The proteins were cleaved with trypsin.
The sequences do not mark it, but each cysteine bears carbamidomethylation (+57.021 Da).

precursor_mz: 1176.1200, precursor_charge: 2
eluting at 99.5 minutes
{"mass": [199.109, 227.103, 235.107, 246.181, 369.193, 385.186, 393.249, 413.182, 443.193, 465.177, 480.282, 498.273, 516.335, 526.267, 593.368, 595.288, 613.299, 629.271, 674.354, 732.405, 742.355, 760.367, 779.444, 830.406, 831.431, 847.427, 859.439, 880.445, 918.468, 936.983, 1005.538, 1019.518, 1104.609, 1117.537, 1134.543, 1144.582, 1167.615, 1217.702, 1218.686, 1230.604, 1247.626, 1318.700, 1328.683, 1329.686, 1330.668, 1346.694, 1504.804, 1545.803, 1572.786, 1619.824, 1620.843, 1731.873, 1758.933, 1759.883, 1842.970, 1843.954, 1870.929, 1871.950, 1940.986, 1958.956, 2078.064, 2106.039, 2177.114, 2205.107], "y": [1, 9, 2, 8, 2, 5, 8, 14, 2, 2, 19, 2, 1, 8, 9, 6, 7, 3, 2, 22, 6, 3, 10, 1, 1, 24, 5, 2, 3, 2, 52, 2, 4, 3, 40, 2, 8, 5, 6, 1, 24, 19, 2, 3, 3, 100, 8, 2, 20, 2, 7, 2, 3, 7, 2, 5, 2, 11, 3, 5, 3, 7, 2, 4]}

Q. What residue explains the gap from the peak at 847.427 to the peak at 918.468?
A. Subtraction gives 71.041, which matches the residue mass of alanine (A) (71.037).

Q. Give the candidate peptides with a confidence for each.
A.
* RVFITDDATDLVPEWLSFVK, probability 99%

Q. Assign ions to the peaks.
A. 246.181: y2, 393.249: y3, 480.282: y4, 593.368: y5, 779.444: y6, 1005.538: y8, 1104.609: y9, 1217.702: y10, 1504.804: y13, 1619.824: y14, 732.405: b6, 847.427: b7, 918.468: b8, 1019.518: b9, 1134.543: b10, 1247.626: b11, 1346.694: b12, 1572.786: b14, 1871.950: b16, 2106.039: b18, 2205.107: b19, 2078.064: y18-H2O, 2177.114: y19-H2O, 830.406: b7-NH3, 1230.604: b11-NH3, 1328.683: b12-H2O, 1940.986: b17-H2O, 1318.700: a12, 1843.954: a16, 1167.615: precursor-NH3++, 199.109: int. PE-CO, 227.103: int. PE, 235.107: int. SF, 413.182: int. PEW, 526.267: int. PEWL, 613.299: int. PEWLS, 760.367: int. PEWLSF, 1329.686: b12-H2O isotope

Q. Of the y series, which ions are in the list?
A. y2, y3, y4, y5, y6, y8, y9, y10, y13 and y14.

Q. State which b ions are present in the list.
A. b6, b7, b8, b9, b10, b11, b12, b14, b16, b18 and b19.